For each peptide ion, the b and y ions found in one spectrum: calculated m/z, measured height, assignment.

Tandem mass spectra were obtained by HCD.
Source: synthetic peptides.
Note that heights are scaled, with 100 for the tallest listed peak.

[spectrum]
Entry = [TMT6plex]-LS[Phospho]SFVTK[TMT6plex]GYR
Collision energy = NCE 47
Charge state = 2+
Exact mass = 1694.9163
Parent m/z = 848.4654
175.119/100 [y1]; 338.182/19 [y2]; 343.254/77 [b1]; 395.204/35 [y3]; 752.462/14 [y4]; 853.509/13 [y5]; 952.578/5 [y6]; 1099.646/5 [y7];
1186.678/8 [y8]

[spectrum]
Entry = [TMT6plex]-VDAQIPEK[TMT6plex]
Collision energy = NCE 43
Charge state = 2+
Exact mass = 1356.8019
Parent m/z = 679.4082
329.239/33 [b1]; 376.276/60 [y1]; 444.266/80 [b2]; 505.318/8 [y2]; 515.303/36 [b3]; 602.371/100 [y3]; 643.361/91 [b4]; 715.455/10 [y4];
756.445/22 [b5]; 843.514/2 [y5]; 914.551/5 [y6]; 982.541/2 [b7]; 1029.578/3 [y7]

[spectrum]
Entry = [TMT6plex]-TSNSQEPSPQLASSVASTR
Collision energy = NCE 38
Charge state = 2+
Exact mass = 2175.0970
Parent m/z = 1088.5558
175.119/23 [y1]; 276.167/7 [y2]; 331.218/27 [b1]; 363.199/8 [y3]; 418.250/17 [b2]; 434.236/13 [y4]; 532.293/27 [b3]; 533.304/13 [y5];
602.320/4 [y12²⁺]; 619.325/26 [b4]; 620.336/13 [y6]; 707.368/15 [y7]; 747.383/49 [b5]; 778.405/20 [y8]; 779.397/3 [y15²⁺]; 876.426/100 [b6];
891.489/11 [y9]; 973.479/9 [b7]; 1019.548/4 [y10]; 1060.511/29 [b8]; 1116.601/29 [y11]; 1203.633/6 [y12]; 1285.622/6 [b10]; 1300.686/72 [y13];
1429.728/9 [y14]

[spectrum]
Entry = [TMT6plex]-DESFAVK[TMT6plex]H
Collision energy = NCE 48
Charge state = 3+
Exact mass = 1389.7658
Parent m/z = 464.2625
156.077/96 [y1]; 257.171/4 [y2²⁺]; 345.197/55 [b1]; 474.240/79 [b2]; 513.335/23 [y2]; 561.272/100 [b3]; 612.403/3 [y3]; 683.440/1 [y4];
708.340/36 [b4]; 779.377/14 [b5]; 878.446/2 [b6]

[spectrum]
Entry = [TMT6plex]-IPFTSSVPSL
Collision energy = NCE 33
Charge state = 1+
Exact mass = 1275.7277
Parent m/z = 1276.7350
219.134/1 [y2]; 316.187/15 [y3]; 343.254/100 [b1]; 415.255/3 [y4]; 440.307/5 [b2]; 587.375/15 [b3]; 688.423/15 [b4]; 775.455/20 [b5];
862.487/80 [b6]; 934.488/8 [y9]; 961.556/59 [b7]; 1145.640/2 [b9]

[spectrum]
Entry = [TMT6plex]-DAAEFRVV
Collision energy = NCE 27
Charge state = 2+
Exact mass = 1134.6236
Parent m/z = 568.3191
217.155/5 [y2]; 345.197/20 [b1]; 416.234/3 [b2]; 460.245/51 [b6²⁺]; 487.271/10 [b3]; 509.780/22 [b7²⁺]; 520.324/88 [y4]; 616.314/100 [b4];
720.404/4 [y6]; 763.382/5 [b5]; 791.441/14 [y7]

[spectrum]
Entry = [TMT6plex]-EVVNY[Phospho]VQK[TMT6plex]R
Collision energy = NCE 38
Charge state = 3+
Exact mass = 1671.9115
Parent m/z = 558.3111
175.119/86 [y1]; 266.692/41 [y2²⁺]; 330.721/19 [y3²⁺]; 359.213/53 [b1]; 380.256/8 [y4²⁺]; 458.281/64 [b2]; 501.770/8 [y5²⁺]; 557.350/58 [b3];
608.326/33 [y7²⁺]; 657.860/60 [y8²⁺]; 660.435/12 [y3]; 671.393/90 [b4]; 749.907/100 [b8²⁺]; 914.422/45 [b5]; 1013.491/15 [b6]; 1116.576/7 [y6]

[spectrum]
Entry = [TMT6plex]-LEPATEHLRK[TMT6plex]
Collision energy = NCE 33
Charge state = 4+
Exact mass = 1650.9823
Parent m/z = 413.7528
261.511/1 [y4³⁺]; 323.234/3 [y3²⁺]; 338.208/2 [y6³⁺]; 343.254/42 [b1]; 376.276/10 [y1]; 391.764/22 [y4²⁺]; 394.238/9 [y8³⁺]; 426.245/2 [b9³⁺];
456.285/24 [y5²⁺]; 472.297/84 [b2]; 506.809/100 [y6²⁺]; 542.327/47 [y7²⁺]; 569.350/2 [b3]; 590.854/22 [y8²⁺]; 640.387/4 [b4]

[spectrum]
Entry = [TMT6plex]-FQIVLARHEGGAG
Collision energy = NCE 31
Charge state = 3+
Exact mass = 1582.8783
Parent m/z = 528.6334
147.076/19 [y2]; 204.098/4 [y3]; 261.119/5 [y4]; 377.239/5 [b1]; 377.683/5 [y8²⁺]; 390.162/4 [y5]; 434.225/17 [y9²⁺]; 483.759/10 [y10²⁺];
505.297/100 [b2]; 527.221/8 [y6]; 540.301/1 [y11²⁺]; 597.869/35 [b8²⁺]; 618.381/99 [b3]; 662.390/27 [b9²⁺]; 683.322/10 [y7]; 690.901/16 [b10²⁺];
717.450/32 [b4]; 719.412/61 [b11²⁺]; 754.359/36 [y8]; 754.930/4 [b12²⁺]; 830.534/4 [b5]; 867.443/55 [y9]; 966.512/12 [y10]

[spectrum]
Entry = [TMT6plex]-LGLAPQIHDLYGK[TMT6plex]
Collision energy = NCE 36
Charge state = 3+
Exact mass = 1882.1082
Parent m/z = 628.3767
343.254/7 [b1]; 376.276/10 [y1]; 400.276/5 [b2]; 433.297/50 [y2]; 481.269/24 [y6²⁺]; 513.360/26 [b3]; 530.329/12 [b8²⁺]; 537.811/2 [y7²⁺];
584.397/100 [b4]; 587.843/66 [b9²⁺]; 596.361/65 [y3]; 644.385/13 [b10²⁺]; 650.367/7 [y9²⁺]; 681.450/3 [b5]; 685.885/3 [y10²⁺]; 709.445/51 [y4];
725.916/2 [b11²⁺]; 770.938/2 [y12²⁺]; 809.508/76 [b6]; 824.472/64 [y5]; 922.592/38 [b7]; 961.530/28 [y6]; 1074.615/4 [y7]; 1299.726/2 [y9]